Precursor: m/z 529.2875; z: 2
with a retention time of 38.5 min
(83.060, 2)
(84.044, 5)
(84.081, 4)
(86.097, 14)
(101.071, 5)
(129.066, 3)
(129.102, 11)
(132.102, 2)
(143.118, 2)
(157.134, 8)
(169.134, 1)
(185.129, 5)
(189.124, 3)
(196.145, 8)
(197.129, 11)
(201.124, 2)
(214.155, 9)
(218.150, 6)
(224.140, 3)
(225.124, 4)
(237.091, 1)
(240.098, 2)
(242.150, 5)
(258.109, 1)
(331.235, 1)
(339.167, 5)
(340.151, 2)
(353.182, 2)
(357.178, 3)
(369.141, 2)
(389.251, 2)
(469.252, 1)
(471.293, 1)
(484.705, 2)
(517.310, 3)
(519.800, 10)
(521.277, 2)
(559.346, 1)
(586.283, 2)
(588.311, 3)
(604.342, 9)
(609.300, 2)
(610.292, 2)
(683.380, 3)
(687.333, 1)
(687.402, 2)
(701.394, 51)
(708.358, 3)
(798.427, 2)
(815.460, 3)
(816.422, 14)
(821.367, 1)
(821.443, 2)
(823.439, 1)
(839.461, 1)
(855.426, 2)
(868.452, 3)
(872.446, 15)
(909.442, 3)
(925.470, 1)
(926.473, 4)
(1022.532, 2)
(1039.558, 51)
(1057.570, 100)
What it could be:
1. QLDPSQRTL 99%
PTMs: none | Molecular formula: C44H76N14O16 | Mass error: +3.8 ppm | Share of listed intensity explained: 56% | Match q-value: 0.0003 | Measured neutral mass: 1056.560 Da
Annotated peaks: 84.044: imm Q-NH3; 86.097: imm L/I; 101.071: a1; 132.102: y1; 214.155: a2; 224.140: b2-H2O; 225.124: b2-NH3; 242.150: b2; 339.167: b3-H2O; 340.151: b3-NH3; 357.178: b3; 389.251: y3; 469.252: PSQR internal; 517.310: y4; 604.342: y5; 683.380: y6-H2O; 701.394: y6; 816.422: y7; 909.442: b8-NH3; 926.473: b8; 1057.570: parent

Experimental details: The analysed material came from Homo sapiens. The peptides were analyzed without enzymatic digestion. The instrument in this experiment was Orbitrap Fusion.